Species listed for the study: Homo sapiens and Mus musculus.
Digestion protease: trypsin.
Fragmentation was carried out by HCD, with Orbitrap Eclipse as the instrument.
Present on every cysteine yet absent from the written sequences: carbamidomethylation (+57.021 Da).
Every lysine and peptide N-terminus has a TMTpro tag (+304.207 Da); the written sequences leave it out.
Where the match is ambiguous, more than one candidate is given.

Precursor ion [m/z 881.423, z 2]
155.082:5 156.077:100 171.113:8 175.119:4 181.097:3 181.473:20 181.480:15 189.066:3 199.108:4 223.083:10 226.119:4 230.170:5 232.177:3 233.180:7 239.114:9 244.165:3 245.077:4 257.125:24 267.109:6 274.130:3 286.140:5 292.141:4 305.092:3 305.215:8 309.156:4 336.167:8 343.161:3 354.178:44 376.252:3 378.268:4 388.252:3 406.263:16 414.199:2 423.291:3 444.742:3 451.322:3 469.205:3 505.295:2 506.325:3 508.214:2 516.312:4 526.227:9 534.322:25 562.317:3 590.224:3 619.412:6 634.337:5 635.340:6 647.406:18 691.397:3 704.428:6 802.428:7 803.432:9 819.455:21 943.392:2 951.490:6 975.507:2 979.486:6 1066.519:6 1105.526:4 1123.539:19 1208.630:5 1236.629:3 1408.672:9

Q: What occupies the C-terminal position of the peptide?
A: Residue: histidine (H).

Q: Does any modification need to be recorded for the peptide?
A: No modification to report.

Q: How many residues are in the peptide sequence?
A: A total of 14 residues.

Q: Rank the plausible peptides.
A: TQLGDCSGIGDPTH
Certainty: high

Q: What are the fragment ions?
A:
- y1, 156.077
- internal LG, 171.113
- internal PT-H2O, 181.097
- internal PT, 199.108
- y2-H2O, 239.114
- y2, 257.125
- internal LGD, 286.140
- internal CSG, 305.092
- tag ion, 305.215
- y3-H2O, 336.167
- internal GIGD, 343.161
- y3, 354.178
- a1, 378.268
- b1, 406.263
- internal QLGD, 414.199
- y4, 469.205
- a2, 506.325
- y5-H2O, 508.214
- b2-H2O, 516.312
- y5, 526.227
- b2, 534.322
- a3, 619.412
- b3, 647.406
- b4, 704.428
- b5-NH3, 802.428
- b5, 819.455
- y9, 943.392
- a6, 951.490
- b6, 979.486
- b7, 1066.519
- b8-H2O, 1105.526
- b8, 1123.539
- a9, 1208.630
- b9, 1236.629
- b11, 1408.672

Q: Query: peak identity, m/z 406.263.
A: That's b1 at m/z 406.263, in other words the first residue (T), charge 1+.